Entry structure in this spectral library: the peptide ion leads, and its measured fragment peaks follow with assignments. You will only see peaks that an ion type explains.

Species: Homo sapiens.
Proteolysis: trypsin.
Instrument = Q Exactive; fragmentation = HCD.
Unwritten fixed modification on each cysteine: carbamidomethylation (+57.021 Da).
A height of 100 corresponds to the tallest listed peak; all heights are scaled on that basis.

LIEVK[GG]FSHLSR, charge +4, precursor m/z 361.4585
102.056 7 immonium E
110.072 42 immonium H
120.081 25 immonium F
175.119 28 y1+
199.181 100 a2+
227.176 18 b2+
256.651 33 y4++
262.152 44 y2+
291.161 7 y5-H2O++
300.167 20 y5++
373.702 27 y6++
375.236 56 y3+
494.771 10 y7++
512.295 24 y4+
581.319 9 y5-H2O+
599.328 49 y5+
746.397 50 y6+
Reliability: 99%

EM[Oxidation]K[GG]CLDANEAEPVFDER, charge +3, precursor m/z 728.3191
102.056 19 a1+
120.081 7 immonium F
133.043 7 immonium C(cam)
159.077 3 internal DA-CO
169.134 18 internal PV-CO
173.092 5 internal EA-CO
175.119 23 y1+
183.077 3 internal EA-H2O
186.088 6 internal AN
187.071 5 internal DA
197.129 12 internal PV
201.087 9 internal EA
201.124 8 internal LD-CO
213.087 5 b2-CH4SO+
216.098 6 internal NE-CO
226.083 6 internal NE-H2O
229.119 6 internal LD
244.093 13 internal NE
245.077 2 internal DE
259.075 7 b2-H2O+
277.085 4 b2+
286.152 2 y2-H2O+
287.135 2 y2-NH3+
297.119 3 internal ANE-H2O
298.140 2 internal AEP
301.114 3 internal DAN
304.162 62 y2+
315.131 7 internal ANE
344.197 3 internal PVF
381.694 25 y6++
389.150 3 internal CLD
419.189 6 y3+
430.156 2 internal DANE
445.182 5 b6-H2O++
455.226 3 b3-CH4SO+
459.224 4 internal PVFD
501.212 5 b3-H2O+
516.261 3 internal K[GG]CL
549.232 3 y4-NH3+
566.259 24 y4+
602.242 8 b9-H2O++
611.249 2 b9++
631.286 3 internal K[GG]CLD
661.245 7 b4-H2O+
665.327 13 y5+
745.355 2 y6-NH3+
762.381 100 y6+
774.329 4 b5-H2O+
775.319 2 b5-NH3+
873.414 5 y7-H2O+
889.355 5 b6-H2O+
891.424 20 y7+
907.367 2 b6+
960.389 3 b7-H2O+
962.461 20 y8+
978.402 2 b7+
1091.493 2 y9+
Reliability: 99%

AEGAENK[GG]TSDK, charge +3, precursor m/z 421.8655
101.072 28 internal GA-CO
102.056 60 immonium E
129.066 31 internal GA
129.103 24 y1-H2O+
130.087 17 y1-NH3+
147.113 30 y1+
169.061 2 internal EG-H2O
173.092 100 a2+
187.072 3 internal EG
201.087 49 b2+
203.067 2 internal SD
226.082 4 internal EN-H2O
240.098 3 b3-H2O+
244.093 4 internal EN
244.130 3 y2-H2O+
258.109 12 b3+
262.140 16 y2+
331.161 2 y3-H2O+
346.683 3 y5++
349.173 33 y3+
357.189 5 internal NK[GG]
372.151 2 internal GAEN
450.220 50 y4+
459.221 10 y7-H2O++
468.222 5 y7++
486.229 4 internal ENK[GG]
494.738 2 y8-H2O++
495.231 5 y8-NH3++
503.744 7 y8++
532.257 5 y9++
546.255 2 internal K[GG]TSD
557.269 2 internal AENK[GG]
674.347 2 y5-H2O+
692.360 11 y5+
789.378 5 y6-NH3+
806.403 17 y6+
917.437 2 y7-H2O+
918.425 3 y7-NH3+
935.449 5 y7+
Reliability: 99%

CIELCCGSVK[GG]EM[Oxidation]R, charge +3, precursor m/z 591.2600
102.056 10 immonium E
133.043 42 a1+
175.119 16 y1+
246.128 100 a2+
258.157 8 y2-CH4SO+
274.122 15 b2+
322.155 6 y2+
347.172 3 y4++
385.155 10 b3-H2O+
387.199 7 y3-CH4SO+
403.166 13 b3+
451.198 10 y3+
516.248 4 b4+
596.763 6 y9-CH4SO++
619.759 3 y9-H2O++
628.765 4 y9++
629.337 14 y4-CH4SO+
685.308 3 y10++
693.341 9 y4+
728.407 4 y5-CH4SO+
792.403 5 y5+
815.444 4 y6-CH4SO+
872.461 9 y7-CH4SO+
879.438 4 y6+
936.457 9 y7+
1032.491 8 y8-CH4SO+
1096.489 4 y8+
Reliability: 99%

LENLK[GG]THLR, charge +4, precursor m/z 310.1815
102.056 32 immonium E
110.072 27 immonium H
158.093 6 y1-NH3+
175.119 100 y1+
176.107 7 y4+++
213.135 18 y3++
215.139 32 a2+
243.135 14 b2+
255.145 12 y4-NH3++
263.659 26 y4++
288.204 34 y2+
357.176 5 b3+
384.728 8 y5++
425.263 36 y3+
441.269 7 y6++
441.770 8 y6++ isotope
508.298 7 y4-H2O+
526.311 60 y4+
Reliability: 99%